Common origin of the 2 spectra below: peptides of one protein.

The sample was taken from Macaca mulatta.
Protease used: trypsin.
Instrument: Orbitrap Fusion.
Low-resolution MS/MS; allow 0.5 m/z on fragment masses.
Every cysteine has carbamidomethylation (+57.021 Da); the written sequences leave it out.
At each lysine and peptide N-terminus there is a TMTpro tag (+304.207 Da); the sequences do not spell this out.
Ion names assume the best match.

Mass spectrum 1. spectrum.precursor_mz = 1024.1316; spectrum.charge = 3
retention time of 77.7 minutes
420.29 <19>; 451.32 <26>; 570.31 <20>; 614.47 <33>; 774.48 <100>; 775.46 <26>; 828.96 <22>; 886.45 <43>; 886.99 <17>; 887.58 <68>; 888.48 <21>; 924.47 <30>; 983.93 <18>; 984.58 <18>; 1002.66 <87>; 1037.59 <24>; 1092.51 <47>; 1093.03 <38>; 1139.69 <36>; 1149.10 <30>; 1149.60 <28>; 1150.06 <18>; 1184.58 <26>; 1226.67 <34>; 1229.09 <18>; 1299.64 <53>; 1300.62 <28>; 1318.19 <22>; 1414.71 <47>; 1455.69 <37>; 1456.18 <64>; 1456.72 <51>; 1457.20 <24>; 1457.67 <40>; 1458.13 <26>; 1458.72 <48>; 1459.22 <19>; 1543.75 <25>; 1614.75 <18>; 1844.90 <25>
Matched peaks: 451.32 (y1), 614.47 (y2), 774.48 (y3), 887.58 (y4), 1002.66 (y5), 1139.69 (y6), 570.31 (y6^2), 1226.67 (y7), 1456.72 (y9), 828.96 (y11^2), 886.45 (y12^2), 420.29 (b1), 924.47 (b5), 1037.59 (b6), 1184.58 (b7), 1299.64 (b8), 1414.71 (b9), 1543.75 (b10), 1614.75 (b11), 1844.90 (b13), 1092.51 (b16^2), 1149.10 (b17^2), 1229.09 (b18^2), 984.58 (y5-H2O), 775.46 (y3 isotope), 888.48 (y4 isotope), 1300.62 (b8 isotope)
Suggested sequence: DQCSELFDDEATESHDICYK
Posterior probability: 99%

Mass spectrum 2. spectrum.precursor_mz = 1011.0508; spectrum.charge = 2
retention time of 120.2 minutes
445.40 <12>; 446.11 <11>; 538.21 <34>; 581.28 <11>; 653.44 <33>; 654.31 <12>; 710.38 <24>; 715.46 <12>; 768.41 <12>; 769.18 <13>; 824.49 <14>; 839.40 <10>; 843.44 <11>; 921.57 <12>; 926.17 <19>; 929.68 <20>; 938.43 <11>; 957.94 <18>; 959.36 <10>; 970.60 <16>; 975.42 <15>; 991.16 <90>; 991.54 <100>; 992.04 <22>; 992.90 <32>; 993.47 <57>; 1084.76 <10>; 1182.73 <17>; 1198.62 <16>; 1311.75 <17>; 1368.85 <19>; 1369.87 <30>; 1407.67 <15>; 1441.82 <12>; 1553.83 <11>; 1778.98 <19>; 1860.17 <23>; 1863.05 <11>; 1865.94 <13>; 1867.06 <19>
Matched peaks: 538.21 (y4), 653.44 (y5), 768.41 (y6), 839.40 (y7), 938.43 (y8), 1198.62 (y10), 1311.75 (y11), 1553.83 (y13), 581.28 (b2), 710.38 (b3), 970.60 (b5), 1182.73 (b7), 1368.85 (b9), 654.31 (y5 isotope)
Suggested sequence: YIELFIVADDTVYR
Posterior probability: 99%

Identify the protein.
ADAM metallopeptidase domain 7 (ADAM7, A0A5K1VF20).

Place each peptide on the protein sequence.
YIELFIVADDTVYR (200-213), DQCSELFDDEATESHDICYK (509-528).

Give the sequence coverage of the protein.
Residue count: 34 covered of 776 total (4%).